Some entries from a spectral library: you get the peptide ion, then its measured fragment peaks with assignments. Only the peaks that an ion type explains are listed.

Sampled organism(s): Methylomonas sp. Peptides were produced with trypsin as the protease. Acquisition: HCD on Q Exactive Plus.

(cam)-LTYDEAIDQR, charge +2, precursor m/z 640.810
101.071 (26) (immonium Q)
102.055 (14) (immonium E)
112.087 (16) (immonium R-NH3)
136.076 (83) (immonium Y)
143.118 (1000) (a1)
158.093 (26) (y1-NH3)
175.119 (110) (y1)
201.087 (19) (EA internal)
244.093 (24) (DQ internal)
244.166 (101) (a2)
245.076 (22) (DE internal)
254.150 (107) (b2-H2O)
272.161 (61) (b2)
279.097 (24) (YD internal)
285.168 (23) (y2-H2O)
286.151 (56) (y2-NH3)
303.178 (527) (y2)
316.113 (33) (DEA internal)
401.177 (21) (y3-NH3)
408.140 (22) (YDE internal)
417.216 (19) (b3-H2O)
418.206 (35) (y3)
479.178 (27) (YDEA internal)
531.290 (25) (y4)
602.326 (84) (y5)
713.359 (21) (y6-H2O)
731.368 (119) (y6)
846.395 (107) (y7)
1009.458 (182) (y8)
1110.503 (105) (y9)
ID confidence: probable, 90%